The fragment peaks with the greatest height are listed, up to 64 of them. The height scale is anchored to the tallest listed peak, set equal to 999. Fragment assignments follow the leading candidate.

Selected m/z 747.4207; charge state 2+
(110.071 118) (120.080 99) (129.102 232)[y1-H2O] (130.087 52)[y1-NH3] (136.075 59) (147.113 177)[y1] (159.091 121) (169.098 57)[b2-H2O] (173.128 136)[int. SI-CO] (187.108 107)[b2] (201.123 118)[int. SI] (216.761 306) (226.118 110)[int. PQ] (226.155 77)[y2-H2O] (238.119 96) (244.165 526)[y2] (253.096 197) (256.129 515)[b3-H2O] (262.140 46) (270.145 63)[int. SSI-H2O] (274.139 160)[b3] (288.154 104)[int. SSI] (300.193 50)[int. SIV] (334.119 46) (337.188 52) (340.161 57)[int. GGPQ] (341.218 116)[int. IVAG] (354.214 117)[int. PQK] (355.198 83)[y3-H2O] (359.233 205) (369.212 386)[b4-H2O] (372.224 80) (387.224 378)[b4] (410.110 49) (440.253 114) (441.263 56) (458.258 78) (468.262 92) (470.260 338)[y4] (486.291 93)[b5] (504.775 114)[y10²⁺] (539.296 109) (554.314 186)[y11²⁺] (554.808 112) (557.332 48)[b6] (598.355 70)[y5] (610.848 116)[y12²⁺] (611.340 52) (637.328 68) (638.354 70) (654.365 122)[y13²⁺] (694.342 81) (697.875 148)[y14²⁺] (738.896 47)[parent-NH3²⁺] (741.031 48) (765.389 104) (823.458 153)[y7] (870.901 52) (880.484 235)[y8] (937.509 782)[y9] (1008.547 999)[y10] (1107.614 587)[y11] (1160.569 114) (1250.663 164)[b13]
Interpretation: VSSIVAGGPQKPEPK (confidence 99%)
Bonds covered: 12 of 14 | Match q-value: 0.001 | Organism: Mus musculus | Peptide ends: one end was not made by the enzyme

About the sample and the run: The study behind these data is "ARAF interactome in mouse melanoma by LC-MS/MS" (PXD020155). Taxonomy: Mus musculus. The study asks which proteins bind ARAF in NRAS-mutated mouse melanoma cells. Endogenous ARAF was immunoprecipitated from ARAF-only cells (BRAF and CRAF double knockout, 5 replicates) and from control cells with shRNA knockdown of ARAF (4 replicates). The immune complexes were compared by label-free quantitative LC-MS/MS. Conditions of this sample: strain: NRAS-mutated mouse melanoma cells; material: cultured melanoma cells; medium: HAM F-12 with 10% fetal bovine serum; extract: anti-ARAF immunoprecipitation, on-bead tryptic digest. Proteins were cut into peptides with trypsin. Which instrument and fragmentation? Q Exactive HF-X and HCD.